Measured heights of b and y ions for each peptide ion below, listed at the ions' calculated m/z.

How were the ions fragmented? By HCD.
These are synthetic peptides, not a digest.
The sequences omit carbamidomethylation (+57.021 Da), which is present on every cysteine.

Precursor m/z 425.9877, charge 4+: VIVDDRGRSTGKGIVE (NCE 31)
148.060 72 [y1]; 213.160 19 [b2]; 247.129 32 [y2]; 387.223 7 [y11^3]; 417.234 4 [y4]; 425.565 45 [y12^3];
447.913 12 [b13^3]; 463.908 7 [y13^3]; 485.607 10 [b14^3]; 496.930 100 [y14^3]; 502.280 1 [y10^2]; 518.630 2 [b15^3];
534.625 80 [y15^3]; 580.331 4 [y11^2]; 637.844 3 [y12^2]; 642.855 3 [b12^2]; 671.365 25 [b13^2]; 695.358 3 [y13^2];
727.907 13 [b14^2]; 744.892 2 [y14^2]

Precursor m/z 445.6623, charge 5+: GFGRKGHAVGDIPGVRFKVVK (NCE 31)
147.113 16 [y1]; 173.128 1 [y3^2]; 205.097 1 [b2]; 246.181 9 [y2]; 262.119 1 [b3]; 271.149 1 [b8^3];
304.172 1 [b9^3]; 323.179 1 [b10^3]; 343.890 32 [y9^3]; 345.250 2 [y3]; 361.521 6 [b11^3]; 370.701 7 [b7^2];
381.585 1 [y10^3]; 399.216 1 [b12^3]; 406.220 18 [b8^2]; 418.220 1 [b4]; 438.295 2 [y7^2]; 455.754 13 [b9^2];
466.806 20 [y8^2]; 473.345 1 [y4]; 484.265 6 [b10^2]; 515.332 59 [y9^2]; 541.778 100 [b11^2]; 546.315 1 [b5];
571.874 1 [y10^2]; 598.320 8 [b12^2]; 603.336 1 [b6]; 627.352 1 [b18^3]; 629.388 1 [y11^2]; 657.898 1 [y12^2];
740.395 2 [b7]; 811.432 1 [b8]; 932.604 1 [y8]; 1029.657 1 [y9]; 1082.549 1 [b11]

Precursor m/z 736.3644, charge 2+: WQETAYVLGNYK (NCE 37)
147.113 36 [y1]; 310.176 48 [y2]; 315.145 42 [b2]; 424.219 27 [y3]; 481.241 100 [y4]; 594.325 86 [y5];
693.393 40 [y6]; 856.456 42 [y7]; 927.493 25 [y8]; 1028.541 20 [y9]; 1157.584 25 [y10]

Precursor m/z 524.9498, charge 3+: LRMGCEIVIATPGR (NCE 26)
165.100 1 [y3^2]; 175.119 4 [y1]; 201.120 5 [b3^2]; 215.624 1 [y4^2]; 270.192 2 [b2]; 307.685 4 [y6^2];
329.193 18 [y3]; 374.167 15 [b6^2]; 430.241 39 [y4]; 430.710 27 [b7^2]; 480.244 20 [b8^2]; 501.278 96 [y5];
536.786 7 [b9^2]; 614.362 100 [y6]; 618.285 5 [b5]; 713.430 43 [y7]; 730.379 5 [y13^2]; 747.328 61 [b6];
860.412 65 [b7]; 959.480 58 [b8]; 1072.564 2 [b9]

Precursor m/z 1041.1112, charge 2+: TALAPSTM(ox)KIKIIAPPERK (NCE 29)
173.092 9 [b2]; 286.176 37 [b3]; 303.214 6 [y2]; 357.213 14 [b4]; 529.309 4 [y4]; 626.362 54 [y5];
697.399 28 [y6]; 810.483 22 [y7]; 863.008 100 [y15^2]; 898.527 28 [y16^2]; 923.567 20 [y8]; 955.069 11 [y17^2];
968.058 8 [b18^2]; 1030.560 7 [b10]; 1051.662 16 [y9]; 1158.655 6 [b11]; 1164.746 12 [y10]; 1292.841 6 [y11];
1384.823 8 [b13]; 1455.860 16 [b14]

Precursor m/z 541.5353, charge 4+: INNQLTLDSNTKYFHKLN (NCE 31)
133.061 8 [y1]; 228.134 31 [b2]; 246.145 11 [y2]; 256.153 1 [y4^2]; 329.687 1 [y5^2]; 342.177 13 [b3];
374.240 20 [y3]; 388.877 1 [y9^3]; 411.219 3 [y6^2]; 417.888 7 [y10^3]; 456.230 7 [y11^3]; 470.236 67 [b4];
475.266 3 [y7^2]; 493.925 9 [y12^3]; 511.299 15 [y4]; 525.790 8 [y8^2]; 527.607 7 [y13^3]; 565.302 3 [y14^3];
582.812 10 [y9^2]; 583.320 26 [b5]; 597.300 1 [b15^3]; 607.988 1 [y15^3]; 626.328 47 [y10^2]; 639.999 2 [b16^3];
646.002 2 [y16^3]; 658.367 9 [y5]; 683.841 100 [y11^2]; 740.383 66 [y12^2]; 790.907 61 [y13^2]; 821.430 9 [y6];
847.449 17 [y14^2]; 895.447 1 [b15^2]; 911.478 3 [y15^2]; 912.479 2 [b8]; 949.525 3 [y7]; 1050.573 2 [y8];
1164.616 1 [y9]; 1251.648 1 [y10]; 1366.675 1 [y11]

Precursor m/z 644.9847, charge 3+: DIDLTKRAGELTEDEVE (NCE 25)
148.060 80 [y1]; 229.118 4 [b2]; 247.129 20 [y2]; 344.145 4 [b3]; 606.833 6 [b11^2]; 657.357 5 [b12^2];
721.878 15 [b13^2]; 779.391 34 [b14^2]; 843.913 100 [b15^2]; 893.447 35 [b16^2]

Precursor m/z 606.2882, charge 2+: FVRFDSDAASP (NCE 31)
116.071 100 [y1]; 203.103 47 [y2]; 434.203 8 [b7^2]; 469.722 9 [b8^2]; 665.341 13 [b5]; 867.400 47 [b7];
938.437 49 [b8]; 1009.474 59 [b9]; 1096.506 61 [b10]